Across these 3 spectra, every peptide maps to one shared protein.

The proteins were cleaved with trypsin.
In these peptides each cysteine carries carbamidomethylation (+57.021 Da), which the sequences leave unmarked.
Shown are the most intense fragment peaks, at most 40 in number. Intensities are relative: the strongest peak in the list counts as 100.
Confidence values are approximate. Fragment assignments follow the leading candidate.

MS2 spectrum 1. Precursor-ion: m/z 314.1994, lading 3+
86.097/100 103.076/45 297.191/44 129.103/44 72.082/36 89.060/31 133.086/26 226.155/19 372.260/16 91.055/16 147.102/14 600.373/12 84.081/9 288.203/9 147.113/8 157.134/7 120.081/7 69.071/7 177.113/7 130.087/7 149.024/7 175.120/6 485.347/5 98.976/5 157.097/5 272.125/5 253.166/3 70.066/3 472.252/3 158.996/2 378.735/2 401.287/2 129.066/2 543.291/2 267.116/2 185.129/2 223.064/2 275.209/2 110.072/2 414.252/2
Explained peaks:
147.11	y1 +K
275.21	y2 +K
372.26	y3 +P
485.35	y4 +L
600.37	y5 +D
378.74	y7^2+ +GV
414.25	y8^2+ +A
185.13	b2 +IA
129.10	y1-H2O
130.09	y1-NH3
157.13	a2
272.13	internal-GVD
70.07	imm P
72.08	imm V
84.08	imm K-NH3
86.10	imm L/I
Peptide: IAGVDLPKK
Match confidence: very strong

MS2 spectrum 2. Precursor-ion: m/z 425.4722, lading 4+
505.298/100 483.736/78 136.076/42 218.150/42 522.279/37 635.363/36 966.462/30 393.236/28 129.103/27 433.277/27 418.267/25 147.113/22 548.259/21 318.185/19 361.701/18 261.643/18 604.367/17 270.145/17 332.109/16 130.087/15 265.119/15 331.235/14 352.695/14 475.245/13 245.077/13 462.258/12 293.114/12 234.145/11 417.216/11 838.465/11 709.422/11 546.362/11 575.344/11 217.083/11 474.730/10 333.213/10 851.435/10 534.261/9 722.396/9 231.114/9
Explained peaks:
147.11	y1 +K
218.15	y2 +A
331.24	y3 +I
418.27	y4 +S
505.30	y5 +S
604.37	y6 +V
393.24	b3 +RVH
522.28	b4 +E
261.64	b4^2+
635.36	b5 +L
318.19	b5^2+
722.40	b6 +S
361.70	b6^2+
851.44	b7 +E
966.46	b8 +D
483.74	b8^2+
548.26	b9^2+ +E
129.10	y1-H2O
130.09	y1-NH3
352.70	b6-H2O^2+
417.22	b7-H2O^2+
474.73	b8-H2O^2+
217.08	internal-SE
245.08	internal-ED
332.11	internal-SED
Peptide: RVHELSEDEVSSIAK
Match confidence: very strong
Looks chimeric with: GSYEEYLASKK (3+, m/z 425.55): y4 433.28, y5 546.36, y6 709.42, y7 838.47

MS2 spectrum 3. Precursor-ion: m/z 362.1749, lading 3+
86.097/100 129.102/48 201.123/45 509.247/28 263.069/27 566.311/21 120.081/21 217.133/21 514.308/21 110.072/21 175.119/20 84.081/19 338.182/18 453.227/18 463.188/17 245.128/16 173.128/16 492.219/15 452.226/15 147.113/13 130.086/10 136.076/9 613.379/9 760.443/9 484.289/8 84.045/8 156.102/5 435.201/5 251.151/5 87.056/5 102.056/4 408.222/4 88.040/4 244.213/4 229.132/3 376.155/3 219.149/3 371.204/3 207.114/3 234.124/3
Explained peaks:
175.12	y1 +R
338.18	y2 +Y
452.23	y3 +N
509.25	y4 +G
201.12	b2 +SL
463.19	b4 +M(+15.99)D
435.20	y3-NH3
492.22	y4-NH3
173.13	a2
263.07	internal-M(+15.99)D
376.16	internal-LM(+15.99)D
86.10	imm L/I
87.06	imm N
88.04	imm D
136.08	imm Y
Peptide: SLM(+15.99)DLGNYR
Match confidence: very strong

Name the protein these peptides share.
Small ribosomal subunit protein uS13 (rpsM, P56020, Helicobacter pylori).

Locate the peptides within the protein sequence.
IAGVDLPKK (4-12), RVHELSEDEVSSIAK (44-58), SLMDLGNYR (80-88).

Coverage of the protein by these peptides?
That is 33 of 120 residues, so 28%.